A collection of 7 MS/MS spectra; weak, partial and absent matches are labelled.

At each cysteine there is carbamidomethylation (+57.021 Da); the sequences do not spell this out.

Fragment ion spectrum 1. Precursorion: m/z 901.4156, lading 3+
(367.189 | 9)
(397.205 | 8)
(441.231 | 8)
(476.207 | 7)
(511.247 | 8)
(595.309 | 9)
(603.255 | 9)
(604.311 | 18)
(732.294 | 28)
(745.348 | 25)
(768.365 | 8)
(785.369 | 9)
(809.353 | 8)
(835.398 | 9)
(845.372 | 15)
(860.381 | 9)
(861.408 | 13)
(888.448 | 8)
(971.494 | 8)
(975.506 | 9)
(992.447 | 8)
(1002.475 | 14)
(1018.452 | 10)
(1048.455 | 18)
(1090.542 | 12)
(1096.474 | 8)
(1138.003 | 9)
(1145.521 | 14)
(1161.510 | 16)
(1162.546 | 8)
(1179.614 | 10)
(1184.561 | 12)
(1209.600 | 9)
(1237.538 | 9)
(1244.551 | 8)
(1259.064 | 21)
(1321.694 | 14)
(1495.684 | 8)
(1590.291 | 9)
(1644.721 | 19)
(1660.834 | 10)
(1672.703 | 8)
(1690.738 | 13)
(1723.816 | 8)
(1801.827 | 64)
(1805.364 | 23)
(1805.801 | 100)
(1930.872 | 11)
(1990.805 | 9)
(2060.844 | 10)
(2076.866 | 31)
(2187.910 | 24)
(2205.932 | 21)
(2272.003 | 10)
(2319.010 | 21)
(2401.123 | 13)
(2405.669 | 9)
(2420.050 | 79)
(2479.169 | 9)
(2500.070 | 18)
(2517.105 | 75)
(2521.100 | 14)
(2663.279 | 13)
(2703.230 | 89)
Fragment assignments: -
Top candidate: no peptide assigned
Neutral mass: 2701.225 Da

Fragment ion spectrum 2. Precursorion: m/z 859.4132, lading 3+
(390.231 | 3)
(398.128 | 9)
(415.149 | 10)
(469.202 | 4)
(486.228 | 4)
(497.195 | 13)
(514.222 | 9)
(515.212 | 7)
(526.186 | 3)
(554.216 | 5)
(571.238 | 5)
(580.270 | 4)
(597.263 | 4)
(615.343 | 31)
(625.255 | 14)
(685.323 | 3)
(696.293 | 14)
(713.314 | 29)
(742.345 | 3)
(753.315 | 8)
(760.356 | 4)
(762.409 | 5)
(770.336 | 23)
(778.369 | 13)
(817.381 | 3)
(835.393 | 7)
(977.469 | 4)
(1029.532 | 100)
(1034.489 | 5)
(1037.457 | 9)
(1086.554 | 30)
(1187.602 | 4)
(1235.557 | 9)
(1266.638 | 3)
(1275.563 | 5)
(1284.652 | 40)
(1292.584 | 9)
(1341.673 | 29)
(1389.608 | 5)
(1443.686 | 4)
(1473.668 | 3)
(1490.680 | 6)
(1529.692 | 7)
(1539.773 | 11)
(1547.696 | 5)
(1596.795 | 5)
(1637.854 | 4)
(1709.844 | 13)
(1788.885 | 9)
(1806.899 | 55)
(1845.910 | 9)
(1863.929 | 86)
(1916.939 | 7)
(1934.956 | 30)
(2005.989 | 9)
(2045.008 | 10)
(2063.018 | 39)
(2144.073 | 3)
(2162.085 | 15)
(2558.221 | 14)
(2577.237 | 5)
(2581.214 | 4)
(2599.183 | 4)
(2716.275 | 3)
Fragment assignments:
y7 615.34
y8 762.41
y11 1029.53
y12 1086.55
y13 1187.60
y14 1284.65
y15 1341.67
y17 1539.77
y18 1596.80
y19 1709.84
y20 1806.90
y21 1863.93
y22 1934.96
y23 2005.99
y24 2063.02
y25 2162.09
b5 415.15
b6 514.22
b7 571.24
b9 713.31
b10 770.34
b13 1037.46
b15 1235.56
b16 1292.58
b18 1490.68
b19 1547.70
y14-H2O 1266.64
y20-H2O 1788.89
y21-H2O 1845.91
y22-H2O 1916.94
y24-H2O 2045.01
y25-H2O 2144.07
b5-NH3 398.13
b6-NH3 497.20
b7-NH3 554.22
b8-NH3 625.26
b9-NH3 696.29
b10-NH3 753.32
b16-NH3 1275.56
b18-NH3 1473.67
b19-H2O 1529.69
a6 486.23
a9 685.32
a10 742.35
Top candidate: GNDGAVGAAGPP(ox)GPTGPTGPP(ox)GFP(ox)GAVGAK (confidence 70%); alternatively another sequence or form (confidence 30%)
Neutral mass: 2575.218 Da

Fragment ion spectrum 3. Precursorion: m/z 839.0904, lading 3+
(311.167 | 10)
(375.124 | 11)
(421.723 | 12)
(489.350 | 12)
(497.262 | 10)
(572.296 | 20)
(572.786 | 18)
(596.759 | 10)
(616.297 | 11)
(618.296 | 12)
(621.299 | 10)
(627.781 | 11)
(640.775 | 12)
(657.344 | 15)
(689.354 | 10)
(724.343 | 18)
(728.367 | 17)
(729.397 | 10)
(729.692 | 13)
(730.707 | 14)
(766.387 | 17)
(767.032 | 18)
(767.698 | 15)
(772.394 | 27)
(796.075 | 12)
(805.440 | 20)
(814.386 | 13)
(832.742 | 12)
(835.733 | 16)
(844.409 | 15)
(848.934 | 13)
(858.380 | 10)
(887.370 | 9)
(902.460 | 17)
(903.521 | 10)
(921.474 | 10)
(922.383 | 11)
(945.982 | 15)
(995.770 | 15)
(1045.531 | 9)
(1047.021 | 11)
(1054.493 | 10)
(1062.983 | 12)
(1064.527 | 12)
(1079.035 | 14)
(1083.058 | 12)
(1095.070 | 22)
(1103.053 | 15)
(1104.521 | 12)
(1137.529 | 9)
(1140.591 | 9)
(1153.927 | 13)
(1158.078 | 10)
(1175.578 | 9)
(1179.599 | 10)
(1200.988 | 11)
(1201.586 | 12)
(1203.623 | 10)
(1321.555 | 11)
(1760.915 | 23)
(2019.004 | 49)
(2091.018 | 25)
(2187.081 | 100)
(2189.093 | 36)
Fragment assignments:
y5 616.30
y6 729.40
y7 844.41
y16 1760.92
y18 2019.00
y19²⁺ 1045.53
y20 2187.08
y21²⁺ 1158.08
y22²⁺ 1201.59
b5 497.26
b10 1104.52
b3-H2O 311.17
Top candidate: LSQPAEEDLVVGLQGLDLNPETR plus a sodium ion in place of a proton (+21.982 Da), site not determined (confidence 40%); alternatively another sequence or form (confidence 60%)
Neutral mass: 2514.249 Da

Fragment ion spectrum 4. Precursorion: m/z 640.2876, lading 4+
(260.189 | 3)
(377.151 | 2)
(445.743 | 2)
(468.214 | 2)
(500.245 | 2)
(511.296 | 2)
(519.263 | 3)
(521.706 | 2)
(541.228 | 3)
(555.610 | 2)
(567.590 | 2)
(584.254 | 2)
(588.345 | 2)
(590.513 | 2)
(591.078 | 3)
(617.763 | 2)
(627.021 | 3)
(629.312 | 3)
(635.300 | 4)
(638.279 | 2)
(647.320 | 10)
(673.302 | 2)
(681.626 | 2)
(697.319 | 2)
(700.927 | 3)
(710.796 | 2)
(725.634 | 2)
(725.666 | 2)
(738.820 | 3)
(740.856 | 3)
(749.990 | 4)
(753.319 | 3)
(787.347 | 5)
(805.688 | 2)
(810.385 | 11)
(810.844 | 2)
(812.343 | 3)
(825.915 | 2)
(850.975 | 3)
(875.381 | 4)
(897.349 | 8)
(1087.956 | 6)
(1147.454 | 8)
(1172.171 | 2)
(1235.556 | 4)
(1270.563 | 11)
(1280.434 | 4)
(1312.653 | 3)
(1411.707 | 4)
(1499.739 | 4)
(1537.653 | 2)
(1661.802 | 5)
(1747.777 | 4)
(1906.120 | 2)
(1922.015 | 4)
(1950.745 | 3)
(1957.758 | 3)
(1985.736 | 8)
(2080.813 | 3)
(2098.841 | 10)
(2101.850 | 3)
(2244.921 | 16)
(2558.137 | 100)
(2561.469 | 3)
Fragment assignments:
y5 647.32
y6 810.39
y11 1411.71
y12³⁺ 500.25
y13 1661.80
y18 2244.92
b8 897.35
b10 1147.45
b13²⁺ 753.32
b14²⁺ 810.84
y5-H2O 629.31
y12-H2O²⁺ 740.86
parent 2558.14
Top candidate: SLIASEEEYSTKEDKYEEEIK with a calcium ion in place of two protons (+37.947 Da); the site is not settled (confidence 40%); alternatively another sequence or form (confidence 60%)
Neutral mass: 2557.121 Da

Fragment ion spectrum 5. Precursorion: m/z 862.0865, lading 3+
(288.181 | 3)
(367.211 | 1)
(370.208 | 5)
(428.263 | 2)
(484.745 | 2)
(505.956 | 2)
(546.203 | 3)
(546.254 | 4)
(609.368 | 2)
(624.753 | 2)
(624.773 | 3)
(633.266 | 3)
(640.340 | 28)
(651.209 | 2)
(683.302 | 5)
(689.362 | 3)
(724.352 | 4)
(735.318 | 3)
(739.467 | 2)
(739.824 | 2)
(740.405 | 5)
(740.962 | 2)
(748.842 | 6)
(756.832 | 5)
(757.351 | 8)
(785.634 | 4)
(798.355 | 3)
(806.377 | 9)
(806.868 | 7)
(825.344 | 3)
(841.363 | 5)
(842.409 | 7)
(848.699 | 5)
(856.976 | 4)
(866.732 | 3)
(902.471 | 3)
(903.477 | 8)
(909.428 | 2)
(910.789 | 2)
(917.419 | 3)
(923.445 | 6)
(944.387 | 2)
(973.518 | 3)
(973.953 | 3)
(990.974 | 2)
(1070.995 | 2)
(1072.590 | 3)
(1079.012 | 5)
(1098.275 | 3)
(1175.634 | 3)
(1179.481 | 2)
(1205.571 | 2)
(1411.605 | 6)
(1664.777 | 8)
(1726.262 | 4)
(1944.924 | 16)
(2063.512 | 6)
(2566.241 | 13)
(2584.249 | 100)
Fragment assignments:
y4 428.26
y6 640.34
y7²⁺ 370.21
y8 902.47
y9 973.52
y10 1072.59
b3 367.21
b11²⁺ 624.77
b12 1411.61
b13²⁺ 756.83
b14²⁺ 806.38
b17 1944.92
b19²⁺ 1079.01
b22²⁺ 1205.57
b15-H2O 1664.78
parent 2584.25
Top candidate: KTHIQDN(deam)HDGTYTVAYVPDVPGR (confidence 50%); alternatively KTHIQ(deam)DNHDGTYTVAYVPDVPGR (confidence 35%); alternatively another sequence or form (confidence 15%)
The fragments leave the site open.
Protein: Filamin-A (Flna, Q8BTM8) | Residues: 1593-1615 | Neutral mass: 2583.238 Da

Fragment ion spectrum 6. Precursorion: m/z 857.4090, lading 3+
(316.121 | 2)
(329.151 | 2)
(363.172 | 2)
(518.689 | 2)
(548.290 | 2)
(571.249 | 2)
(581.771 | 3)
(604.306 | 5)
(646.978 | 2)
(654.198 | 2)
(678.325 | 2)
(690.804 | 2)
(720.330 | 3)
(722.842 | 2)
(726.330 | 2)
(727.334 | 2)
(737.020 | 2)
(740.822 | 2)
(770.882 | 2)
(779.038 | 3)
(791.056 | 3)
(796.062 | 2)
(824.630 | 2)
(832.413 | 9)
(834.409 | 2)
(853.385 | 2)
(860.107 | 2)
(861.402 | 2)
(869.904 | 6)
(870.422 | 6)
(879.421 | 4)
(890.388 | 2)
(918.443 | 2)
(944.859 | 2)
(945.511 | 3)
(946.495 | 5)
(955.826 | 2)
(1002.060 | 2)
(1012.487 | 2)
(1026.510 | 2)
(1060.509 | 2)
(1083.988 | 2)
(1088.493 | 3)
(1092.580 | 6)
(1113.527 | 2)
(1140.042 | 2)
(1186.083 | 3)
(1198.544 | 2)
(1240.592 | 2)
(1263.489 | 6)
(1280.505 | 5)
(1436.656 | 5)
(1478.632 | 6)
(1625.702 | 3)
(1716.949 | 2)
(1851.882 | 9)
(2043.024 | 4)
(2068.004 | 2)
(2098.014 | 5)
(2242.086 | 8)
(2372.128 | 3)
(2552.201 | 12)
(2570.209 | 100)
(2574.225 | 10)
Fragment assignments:
y6 604.31
y8 832.41
y9 945.51
y10 1092.58
y16²⁺ 879.42
y20 2098.01
y22 2242.09
b3 329.15
b8 726.33
b13 1280.51
b15 1478.63
b16 1625.70
b17²⁺ 869.90
b18 1851.88
b20²⁺ 1012.49
b24²⁺ 1198.54
y16-H2O²⁺ 870.42
b10-NH3 853.39
b13-NH3 1263.49
b17-NH3²⁺ 861.40
parent 2570.21
Top candidate: AEQGSGPVSGEKDVVFLIDGSEGVR + a potassium ion in place of a proton (+37.956 Da) (site open) (confidence 90%)
Protein: Collagen alpha-3(VI) chain (Col6a3, E9PWQ3) | Residues: 1014-1038 | Neutral mass: 2569.205 Da

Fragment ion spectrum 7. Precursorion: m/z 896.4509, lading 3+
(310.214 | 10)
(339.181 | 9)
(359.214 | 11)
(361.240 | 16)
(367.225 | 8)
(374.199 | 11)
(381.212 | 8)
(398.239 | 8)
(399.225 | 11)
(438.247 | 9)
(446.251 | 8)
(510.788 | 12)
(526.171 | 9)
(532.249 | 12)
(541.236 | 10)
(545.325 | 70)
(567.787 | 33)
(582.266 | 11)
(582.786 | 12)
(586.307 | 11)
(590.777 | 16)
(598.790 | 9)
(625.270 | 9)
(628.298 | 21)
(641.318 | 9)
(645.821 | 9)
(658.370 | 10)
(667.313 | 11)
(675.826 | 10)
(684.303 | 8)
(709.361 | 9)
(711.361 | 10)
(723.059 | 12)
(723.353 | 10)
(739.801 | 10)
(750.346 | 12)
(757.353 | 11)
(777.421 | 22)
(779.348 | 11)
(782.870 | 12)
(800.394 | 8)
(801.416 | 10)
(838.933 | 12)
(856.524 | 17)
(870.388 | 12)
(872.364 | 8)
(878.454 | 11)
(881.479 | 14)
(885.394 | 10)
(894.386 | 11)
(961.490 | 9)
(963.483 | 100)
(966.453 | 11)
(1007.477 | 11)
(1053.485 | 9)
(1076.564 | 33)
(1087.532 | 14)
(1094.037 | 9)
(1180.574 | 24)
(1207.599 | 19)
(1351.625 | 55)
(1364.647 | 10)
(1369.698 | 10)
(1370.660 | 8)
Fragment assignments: -
Top candidate: unknown
Neutral mass: 2686.331 Da

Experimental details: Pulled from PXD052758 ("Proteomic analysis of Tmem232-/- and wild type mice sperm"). Taxonomy: Mus musculus. The study asks how loss of the transmembrane protein TMEM232 causes immotile, malformed sperm and male infertility in mice. Sperm from caudal epididymides of three Tmem232 knockout and three wild-type adult mice were compared by TMT-labelled quantitative proteomics. Digested with trypsin. Acquisition was done on timsTOF Pro. Where isotope peaks gave a fragment's charge, it was converted to its singly charged m/z.